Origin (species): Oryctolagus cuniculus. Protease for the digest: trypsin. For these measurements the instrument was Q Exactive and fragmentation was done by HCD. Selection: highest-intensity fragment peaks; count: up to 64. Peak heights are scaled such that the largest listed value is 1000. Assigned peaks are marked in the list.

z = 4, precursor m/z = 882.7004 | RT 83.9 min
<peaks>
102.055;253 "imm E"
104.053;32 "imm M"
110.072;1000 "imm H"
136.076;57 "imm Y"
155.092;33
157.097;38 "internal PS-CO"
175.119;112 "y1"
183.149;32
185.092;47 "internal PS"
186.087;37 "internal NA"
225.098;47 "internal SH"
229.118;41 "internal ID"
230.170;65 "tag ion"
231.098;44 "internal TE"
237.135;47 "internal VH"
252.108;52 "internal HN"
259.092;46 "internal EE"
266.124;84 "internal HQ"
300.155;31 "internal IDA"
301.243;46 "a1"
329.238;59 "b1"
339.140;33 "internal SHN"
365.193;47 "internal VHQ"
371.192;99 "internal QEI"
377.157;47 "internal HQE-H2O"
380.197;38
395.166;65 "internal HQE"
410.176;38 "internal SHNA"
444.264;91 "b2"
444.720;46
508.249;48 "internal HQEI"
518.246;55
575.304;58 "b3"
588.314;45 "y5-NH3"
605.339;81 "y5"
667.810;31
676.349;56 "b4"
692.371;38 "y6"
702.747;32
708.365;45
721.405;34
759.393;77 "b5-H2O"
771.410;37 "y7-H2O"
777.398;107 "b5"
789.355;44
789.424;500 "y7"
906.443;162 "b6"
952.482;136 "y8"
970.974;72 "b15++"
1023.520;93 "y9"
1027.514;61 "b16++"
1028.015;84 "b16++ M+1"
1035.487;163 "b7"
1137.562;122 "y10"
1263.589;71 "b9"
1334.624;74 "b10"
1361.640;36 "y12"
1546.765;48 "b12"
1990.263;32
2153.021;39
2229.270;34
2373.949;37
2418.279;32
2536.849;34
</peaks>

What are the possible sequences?
[TMT6plex]-VDMTTEEIDALVHQEIISHNAYPSPLGYR
Assignment confidence: 99%

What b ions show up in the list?
b1, b2, b3, b4, b5, b6, b7, b9, b10, b12, b15 and b16.

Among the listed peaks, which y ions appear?
y1, y5, y6, y7, y8, y9, y10 and y12.